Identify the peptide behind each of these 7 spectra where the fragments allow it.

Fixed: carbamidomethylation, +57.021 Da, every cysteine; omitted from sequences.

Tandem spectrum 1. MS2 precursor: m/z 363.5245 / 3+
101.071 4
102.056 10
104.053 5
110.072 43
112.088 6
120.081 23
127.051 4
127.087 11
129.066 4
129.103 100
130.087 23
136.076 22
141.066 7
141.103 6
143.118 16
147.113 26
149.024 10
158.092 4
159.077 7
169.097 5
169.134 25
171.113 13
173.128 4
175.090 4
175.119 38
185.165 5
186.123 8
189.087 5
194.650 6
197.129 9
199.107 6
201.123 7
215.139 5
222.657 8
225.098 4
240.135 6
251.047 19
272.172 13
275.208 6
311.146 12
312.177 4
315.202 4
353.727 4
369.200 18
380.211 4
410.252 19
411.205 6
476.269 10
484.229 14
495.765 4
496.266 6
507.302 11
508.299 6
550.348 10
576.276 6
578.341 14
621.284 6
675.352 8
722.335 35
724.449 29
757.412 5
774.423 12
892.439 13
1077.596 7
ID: PVAVTHDGHR, probability 99%
Monoisotopic mass: 1087.5523 Da
Error: -0.6 ppm
Intensity explained: 29%
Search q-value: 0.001
Observed mass: 1087.552 Da
Residues whose order the peaks leave open: P1-V2
Assigned peaks: {"imm. H": 110.072, "y1": 175.119, "y6": 722.335, "a2": 169.134, "y3": 369.200, "y4": 484.229, "y8": 892.439, "y5++": 311.146, "b2": 197.129, "y5": 621.284, "y7++": 411.205, "imm. R-NH3": 112.088, "y2": 312.177, "y1-NH3": 158.092}

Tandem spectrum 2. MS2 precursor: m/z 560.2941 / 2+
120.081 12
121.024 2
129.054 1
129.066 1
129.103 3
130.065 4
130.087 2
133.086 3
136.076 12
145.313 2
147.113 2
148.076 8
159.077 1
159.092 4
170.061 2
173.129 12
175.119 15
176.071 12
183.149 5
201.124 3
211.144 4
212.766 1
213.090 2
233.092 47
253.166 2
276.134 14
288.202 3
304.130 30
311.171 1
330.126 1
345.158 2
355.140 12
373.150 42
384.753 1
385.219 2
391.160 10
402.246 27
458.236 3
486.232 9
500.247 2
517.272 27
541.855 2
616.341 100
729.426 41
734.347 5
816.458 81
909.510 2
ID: [Formyl]-FGASIVDNLR, probability 90%
Monoisotopic mass: 1118.5720 Da
Error: +1.4 ppm
Intensity explained: 86%
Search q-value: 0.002
Observed mass: 1118.574 Da
Residues whose order the peaks leave open: none
Assigned peaks: {"y5": 616.341, "y7": 816.458, "b2": 233.092, "b4-H2O": 373.150, "y6": 729.426, "b3": 304.130, "y3": 402.246, "y4": 517.272, "y1": 175.119, "a3": 276.134, "imm. F": 120.081, "int(SI-CO)": 173.129, "b1": 176.071, "b4": 391.160, "b5-H2O": 486.232, "a1": 148.076, "y2": 288.202, "int(SI)": 201.124, "y4-NH3": 500.247, "y3-NH3": 385.219, "int(GA)": 129.066, "int(AS)": 159.077}

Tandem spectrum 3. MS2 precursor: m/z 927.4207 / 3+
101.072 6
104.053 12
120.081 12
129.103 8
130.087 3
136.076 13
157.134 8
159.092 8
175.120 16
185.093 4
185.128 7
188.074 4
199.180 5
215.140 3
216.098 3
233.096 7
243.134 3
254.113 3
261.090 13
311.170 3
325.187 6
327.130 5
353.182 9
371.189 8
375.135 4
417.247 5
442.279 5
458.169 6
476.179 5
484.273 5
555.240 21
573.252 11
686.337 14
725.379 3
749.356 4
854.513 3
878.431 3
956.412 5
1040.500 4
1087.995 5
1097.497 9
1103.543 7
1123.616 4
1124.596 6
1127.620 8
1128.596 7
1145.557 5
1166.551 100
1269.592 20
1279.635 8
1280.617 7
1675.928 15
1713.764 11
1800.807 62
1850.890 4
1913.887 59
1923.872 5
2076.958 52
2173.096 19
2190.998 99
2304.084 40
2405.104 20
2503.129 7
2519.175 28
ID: MENTLNYISSELDEQEREEFFR with an M+1 precursor, probability 98%
Monoisotopic mass: 2778.2443 Da
Intensity explained: 57%
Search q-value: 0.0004
Observed mass: 2779.240 Da (M+1 peak)
Residues whose order the peaks leave open: M1-E2, S10-E11, L12-D13, E14-F21
Assigned peaks: {"y17": 2190.998, "y14": 1800.807, "y15": 1913.887, "y16": 2076.958, "y18": 2304.084, "y20": 2519.175, "y9": 1269.592, "y19": 2405.104, "y1": 175.120, "b2": 261.090, "imm. Y": 136.076, "imm. M": 104.053, "imm. F": 120.081, "y13": 1713.764, "a2": 233.096, "b4-H2O": 458.169, "imm. Q": 101.072, "b4": 476.179, "b3": 375.135, "y11++": 749.356, "int(EL)": 243.134, "int(TL)": 215.140, "int(NT)": 216.098}

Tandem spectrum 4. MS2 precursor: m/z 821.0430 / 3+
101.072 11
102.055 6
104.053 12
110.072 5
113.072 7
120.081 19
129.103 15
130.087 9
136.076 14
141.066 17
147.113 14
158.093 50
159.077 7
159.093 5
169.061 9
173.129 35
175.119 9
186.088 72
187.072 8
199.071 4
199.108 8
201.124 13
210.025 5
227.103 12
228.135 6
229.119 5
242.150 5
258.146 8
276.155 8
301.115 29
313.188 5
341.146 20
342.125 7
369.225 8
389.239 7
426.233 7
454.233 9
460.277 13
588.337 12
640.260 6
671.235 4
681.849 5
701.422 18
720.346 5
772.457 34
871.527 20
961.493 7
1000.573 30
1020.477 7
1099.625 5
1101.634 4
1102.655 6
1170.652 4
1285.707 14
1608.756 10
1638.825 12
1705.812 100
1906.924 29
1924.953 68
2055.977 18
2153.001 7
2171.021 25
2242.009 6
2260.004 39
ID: TVSSDSDVDSMREVLNSAFDASK with an M+1 precursor, probability 35%
Observed mass: 2460.107 Da (M+1 peak)
Assigned peaks: {"y21": 2260.004, "a2": 173.129, "imm. F": 120.081, "y1-H2O": 129.103, "y1": 147.113, "b2": 201.124, "imm. M": 104.053, "y1-NH3": 130.087, "y21-H2O": 2242.009, "imm. E": 102.055}

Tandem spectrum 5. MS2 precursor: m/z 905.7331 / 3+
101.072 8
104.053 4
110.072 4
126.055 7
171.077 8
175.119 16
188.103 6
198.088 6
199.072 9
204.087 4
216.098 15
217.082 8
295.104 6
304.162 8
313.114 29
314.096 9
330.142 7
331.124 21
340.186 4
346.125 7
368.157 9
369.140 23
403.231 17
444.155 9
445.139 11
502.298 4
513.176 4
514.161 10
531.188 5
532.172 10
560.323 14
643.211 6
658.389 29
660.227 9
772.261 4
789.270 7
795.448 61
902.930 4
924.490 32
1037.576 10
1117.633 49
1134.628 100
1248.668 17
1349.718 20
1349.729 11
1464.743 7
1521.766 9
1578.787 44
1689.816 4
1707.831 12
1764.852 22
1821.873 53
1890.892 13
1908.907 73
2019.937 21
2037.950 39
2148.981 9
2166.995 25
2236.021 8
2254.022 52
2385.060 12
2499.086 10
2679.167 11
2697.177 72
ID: QSN[Deamidated]MSEESGGEGGDTNPLEHVGVVER, probability 90%; else Q[Deamidated]SNMSEESGGEGGDTNPLEHVGVVER, probability 10%
Same sequence; the site is what is uncertain.
Monoisotopic mass: 2714.1726 Da
Error: +1.8 ppm
Intensity explained: 78%
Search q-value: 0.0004
Observed mass: 2714.177 Da
Residues whose order the peaks leave open: Q1-S2, V21-G22
Assigned peaks for the first candidate: {"y10": 1134.628, "y19": 1908.907, "y7": 795.448, "y18": 1821.873, "y22": 2254.022, "y15": 1578.787, "y20": 2037.950, "y8": 924.490, "y6": 658.389, "b3-H2O": 313.114, "y21": 2166.995, "y17": 1764.852, "b3": 331.124, "y20-H2O": 2019.937, "y12": 1349.718, "y11": 1248.668, "y3": 403.231, "y1": 175.119, "b2": 216.098, "y19-H2O": 1890.892, "y23": 2385.060, "y16": 1707.831, "b4-NH3": 445.139, "y9": 1037.576, "b5-NH3": 532.172, "b4-H2O": 444.155, "y21-H2O": 2148.981, "b3-NH3": 314.096, "y14": 1521.766, "b6-H2O": 660.227, "b2-NH3": 199.072, "a1": 101.072, "y22-H2O": 2236.021, "y2": 304.162, "int(SE)": 217.082, "int(SEE)": 346.125, "b7-H2O": 789.270, "y13": 1464.743, "a2": 188.103, "b2-H2O": 198.088, "b5-H2O": 531.188, "y4": 502.298, "y16-H2O": 1689.816, "int(PLE)": 340.186, "y18-NH3++": 902.930, "imm. M": 104.053, "imm. H": 110.072}

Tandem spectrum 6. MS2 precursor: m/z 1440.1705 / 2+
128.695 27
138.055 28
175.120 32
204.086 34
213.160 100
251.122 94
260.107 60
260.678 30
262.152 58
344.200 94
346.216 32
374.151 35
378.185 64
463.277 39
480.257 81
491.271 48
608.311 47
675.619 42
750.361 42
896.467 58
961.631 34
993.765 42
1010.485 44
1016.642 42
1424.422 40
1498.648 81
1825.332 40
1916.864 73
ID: VLMFVCVNPASYNASESN[Deamidated]SSLQFASR, probability 50%; else VLMFVCVNPASYN[Deamidated]ASESNSSLQFASR, probability 20%; else VLMFVCVNPASYNASESNSSLQ[Deamidated]FASR, probability 10%
Same sequence; the site is what is uncertain.
Observed mass: 2878.326 Da
Assigned peaks for the first candidate: {"b2": 213.160, "b3": 344.200, "y14": 1498.648, "y4": 480.257, "y18": 1916.864, "int(MFV)": 378.185, "int(VC)": 260.107, "y2": 262.152, "b4": 491.271, "y5": 608.311, "y9": 1010.485, "b6": 750.361, "a4": 463.277, "int(CVN)": 374.151, "y1": 175.120}

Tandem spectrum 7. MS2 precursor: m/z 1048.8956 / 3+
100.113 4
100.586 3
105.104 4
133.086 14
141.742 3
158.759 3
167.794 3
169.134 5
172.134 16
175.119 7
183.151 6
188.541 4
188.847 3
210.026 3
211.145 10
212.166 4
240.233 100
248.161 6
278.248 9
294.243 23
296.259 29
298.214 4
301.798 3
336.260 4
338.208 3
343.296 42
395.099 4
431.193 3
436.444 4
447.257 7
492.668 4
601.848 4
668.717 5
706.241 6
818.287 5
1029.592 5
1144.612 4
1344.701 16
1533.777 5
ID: SMDEENALLLFPLLLVEADVQLELGAATK with an M+2 precursor, probability 60%
Observed mass: 3143.665 Da (M+2 peak)
Assigned peaks: {"y13": 1344.701, "y5": 447.257, "b6": 706.241, "y2": 248.161, "y10": 1029.592, "y11": 1144.612}

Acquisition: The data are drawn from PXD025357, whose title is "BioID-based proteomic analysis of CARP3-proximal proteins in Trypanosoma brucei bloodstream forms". Taxonomy: Trypanosoma brucei. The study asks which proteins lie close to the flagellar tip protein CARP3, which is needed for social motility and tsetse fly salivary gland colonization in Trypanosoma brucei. The peptides come from proteins digested with trypsin. Spectra were acquired on Q Exactive. Multiply charged fragments may be listed at their singly charged m/z, since the data were charge-deconvoluted.